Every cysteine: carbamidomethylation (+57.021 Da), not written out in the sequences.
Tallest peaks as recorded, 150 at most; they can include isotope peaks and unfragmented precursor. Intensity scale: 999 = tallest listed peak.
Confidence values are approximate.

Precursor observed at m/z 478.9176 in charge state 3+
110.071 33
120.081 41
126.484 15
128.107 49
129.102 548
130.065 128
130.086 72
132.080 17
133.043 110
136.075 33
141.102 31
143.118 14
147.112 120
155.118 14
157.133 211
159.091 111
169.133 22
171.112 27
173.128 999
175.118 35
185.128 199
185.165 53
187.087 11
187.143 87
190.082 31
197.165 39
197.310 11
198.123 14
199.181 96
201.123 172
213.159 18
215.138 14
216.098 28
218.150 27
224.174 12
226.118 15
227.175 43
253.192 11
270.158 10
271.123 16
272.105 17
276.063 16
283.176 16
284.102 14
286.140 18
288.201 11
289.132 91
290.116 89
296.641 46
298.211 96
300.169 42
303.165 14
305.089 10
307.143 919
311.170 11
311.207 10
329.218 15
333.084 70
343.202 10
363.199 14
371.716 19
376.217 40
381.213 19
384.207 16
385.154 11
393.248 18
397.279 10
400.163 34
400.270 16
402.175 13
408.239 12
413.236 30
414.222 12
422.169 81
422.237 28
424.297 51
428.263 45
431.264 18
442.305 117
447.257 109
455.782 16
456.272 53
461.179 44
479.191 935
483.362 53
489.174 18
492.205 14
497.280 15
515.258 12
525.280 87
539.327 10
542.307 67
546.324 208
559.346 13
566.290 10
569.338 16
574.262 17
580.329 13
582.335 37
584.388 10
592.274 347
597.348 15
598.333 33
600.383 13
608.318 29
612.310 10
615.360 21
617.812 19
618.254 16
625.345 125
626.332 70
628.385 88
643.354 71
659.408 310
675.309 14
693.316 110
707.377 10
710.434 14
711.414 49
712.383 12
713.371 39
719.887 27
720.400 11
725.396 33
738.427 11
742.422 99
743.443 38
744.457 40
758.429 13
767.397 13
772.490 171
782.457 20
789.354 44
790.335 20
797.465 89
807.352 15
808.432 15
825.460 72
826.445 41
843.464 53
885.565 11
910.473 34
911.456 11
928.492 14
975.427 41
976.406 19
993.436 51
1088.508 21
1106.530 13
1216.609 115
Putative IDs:
  SIKLWNTLGDCK 0.99
Modified residues: only the fixed ones | Calculated mass: 1433.7337 Da | Precursor mass error: -1.9 ppm | Intensity explained: 54% | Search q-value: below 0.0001 | Species: Sordaria macrospora | Stretches of unproven order: S1-I2, L8-G9
Labelled peaks: y1-H2O at 129.10, y1-NH3 at 130.09, imm(C(cam)) at 133.04, int. LG-CO at 143.12, y1 at 147.11, imm(W) at 159.09, int. LG at 171.11, a2 at 173.13, int. TL-CO at 187.14, b2 at 201.12, int. TL at 215.14, int. NT at 216.10, int. DC at 276.06, int. LGD at 286.14, y2-H2O at 289.13, y2-NH3 at 290.12, y5^2 at 296.64, int. LW at 300.17, y2 at 307.14, b3-H2O at 311.21, b3 at 329.22, int. GDC at 333.08, b6-NH3^2 at 363.20, b6^2 at 371.72, int. WNT at 402.18, b7-H2O^2 at 413.24, y3 at 422.17, b7^2 at 422.24, b4-H2O at 424.30, int. KLW at 428.26, b4 at 442.31, y4-H2O at 461.18, int. LWNT at 515.26, int. KLWN at 542.31, y5-H2O at 574.26, y5 at 592.27, a5 at 600.38, y10^2 at 617.81, b5 at 628.39, y6-H2O at 675.31, y6 at 693.32, b6-NH3 at 725.40, b6 at 742.42, y7-H2O at 789.35, y7-NH3 at 790.34, y7 at 807.35, b7-H2O at 825.46, b7-NH3 at 826.45, b7 at 843.46, y8-H2O at 975.43, y8-NH3 at 976.41, y8 at 993.44, y9-H2O at 1088.51, y9 at 1106.53, y10-H2O at 1216.61

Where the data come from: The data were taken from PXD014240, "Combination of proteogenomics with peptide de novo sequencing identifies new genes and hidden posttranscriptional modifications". Source species: Sordaria macrospora. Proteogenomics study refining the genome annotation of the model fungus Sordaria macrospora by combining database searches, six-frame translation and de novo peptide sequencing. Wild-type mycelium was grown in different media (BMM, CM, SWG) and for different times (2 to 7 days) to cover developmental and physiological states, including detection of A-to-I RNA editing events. Conditions of this sample: strain: R19027 (wild type); genotype: wild type; genome: PRJNA391581; material: mycelium; time: 7 days; medium: BMM liquid medium; method: trypsin digestion, pH 8. Digest: trypsin.